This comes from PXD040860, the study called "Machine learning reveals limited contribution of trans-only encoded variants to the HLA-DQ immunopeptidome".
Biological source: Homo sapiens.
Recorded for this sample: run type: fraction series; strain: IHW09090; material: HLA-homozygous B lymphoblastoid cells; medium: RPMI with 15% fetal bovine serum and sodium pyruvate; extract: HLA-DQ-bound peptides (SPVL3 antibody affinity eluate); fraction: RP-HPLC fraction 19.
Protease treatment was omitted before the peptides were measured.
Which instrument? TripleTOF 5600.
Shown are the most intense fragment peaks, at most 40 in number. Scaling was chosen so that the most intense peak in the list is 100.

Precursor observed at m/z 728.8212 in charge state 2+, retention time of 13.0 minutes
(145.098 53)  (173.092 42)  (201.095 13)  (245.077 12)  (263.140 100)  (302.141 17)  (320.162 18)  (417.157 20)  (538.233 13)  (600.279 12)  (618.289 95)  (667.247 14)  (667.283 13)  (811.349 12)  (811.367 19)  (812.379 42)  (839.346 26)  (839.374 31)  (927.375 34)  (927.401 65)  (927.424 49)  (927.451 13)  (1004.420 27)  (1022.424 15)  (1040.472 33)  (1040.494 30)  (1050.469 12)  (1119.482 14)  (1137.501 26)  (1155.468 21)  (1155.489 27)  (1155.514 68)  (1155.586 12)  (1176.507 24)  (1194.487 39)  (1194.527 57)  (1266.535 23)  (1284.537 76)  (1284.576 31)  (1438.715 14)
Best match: TAEDLDGHPNSGPF
Match confidence: firm
Modifications: none; Chemical formula: C62H89N17O24; Calculated monoisotopic mass: 1455.6266 Da; Share of listed intensity explained: 63%; Bonds covered: 9 of 13; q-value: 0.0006; Source protein: Desmoglein-2 (DSG2, Q14126); Protein positions: 516-529; Species: Homo sapiens; Observed mass: 1455.628 Da
Peak annotations:
(145.098 53)(a2)  (173.092 42)(b2)  (201.095 13)(none)  (245.077 12)(ED internal)  (263.140 100)(y2)  (302.141 17)(none)  (320.162 18)(y3)  (417.157 20)(b4)  (538.233 13)(none)  (600.279 12)(y6-H2O)  (618.289 95)(y6)  (667.247 14)(none)  (667.283 13)(none)  (811.349 12)(none)  (811.367 19)(none)  (812.379 42)(y8)  (839.346 26)(b8)  (839.374 31)(none)  (927.375 34)(none)  (927.401 65)(y9)  (927.424 49)(none)  (927.451 13)(none)  (1004.420 27)(none)  (1022.424 15)(none)  (1040.472 33)(y10)  (1040.494 30)(none)  (1050.469 12)(b10)  (1119.482 14)(b11-H2O)  (1137.501 26)(b11)  (1155.468 21)(none)  (1155.489 27)(none)  (1155.514 68)(y11)  (1155.586 12)(none)  (1176.507 24)(b12-H2O)  (1194.487 39)(b12)  (1194.527 57)(none)  (1266.535 23)(y12-H2O)  (1284.537 76)(y12)  (1284.576 31)(none)  (1438.715 14)(none)